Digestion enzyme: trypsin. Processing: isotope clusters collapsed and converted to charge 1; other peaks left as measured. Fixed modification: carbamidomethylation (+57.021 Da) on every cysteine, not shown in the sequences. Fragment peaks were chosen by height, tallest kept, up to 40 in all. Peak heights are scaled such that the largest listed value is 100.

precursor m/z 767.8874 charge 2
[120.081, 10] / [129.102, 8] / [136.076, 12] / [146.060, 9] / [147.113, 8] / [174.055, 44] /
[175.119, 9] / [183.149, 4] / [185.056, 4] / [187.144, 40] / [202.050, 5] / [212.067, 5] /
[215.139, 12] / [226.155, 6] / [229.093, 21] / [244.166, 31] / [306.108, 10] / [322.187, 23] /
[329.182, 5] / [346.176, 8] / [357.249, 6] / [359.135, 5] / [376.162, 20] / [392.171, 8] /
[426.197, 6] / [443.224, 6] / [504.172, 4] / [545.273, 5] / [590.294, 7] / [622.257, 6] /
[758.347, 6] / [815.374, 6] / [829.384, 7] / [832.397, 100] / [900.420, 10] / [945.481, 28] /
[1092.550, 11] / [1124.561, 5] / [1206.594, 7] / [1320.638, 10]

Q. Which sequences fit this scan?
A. TINNFLPITECGR (prob. 0.99)

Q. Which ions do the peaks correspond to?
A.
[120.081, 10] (imm. F) / [129.102, 8] (unassigned) / [136.076, 12] (unassigned) / [146.060, 9] (unassigned) / [147.113, 8] (unassigned) / [174.055, 44] (unassigned) /
[175.119, 9] (y1) / [183.149, 4] (unassigned) / [185.056, 4] (unassigned) / [187.144, 40] (a2) / [202.050, 5] (unassigned) / [212.067, 5] (unassigned) /
[215.139, 12] (b2) / [226.155, 6] (unassigned) / [229.093, 21] (int(NN)) / [244.166, 31] (unassigned) / [306.108, 10] (unassigned) / [322.187, 23] (unassigned) /
[329.182, 5] (b3) / [346.176, 8] (unassigned) / [357.249, 6] (unassigned) / [359.135, 5] (unassigned) / [376.162, 20] (int(NNF)) / [392.171, 8] (y3) /
[426.197, 6] (b4-NH3) / [443.224, 6] (b4) / [504.172, 4] (unassigned) / [545.273, 5] (unassigned) / [590.294, 7] (b5) / [622.257, 6] (y5) /
[758.347, 6] (unassigned) / [815.374, 6] (y7-NH3) / [829.384, 7] (unassigned) / [832.397, 100] (y7) / [900.420, 10] (unassigned) / [945.481, 28] (y8) /
[1092.550, 11] (y9) / [1124.561, 5] (unassigned) / [1206.594, 7] (y10) / [1320.638, 10] (y11)

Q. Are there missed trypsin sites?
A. Missed sites: 0.

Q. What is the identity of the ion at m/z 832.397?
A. The peak at m/z 832.397 comes from y7, that is, the last 7 residues (PITECGR), charge 1+.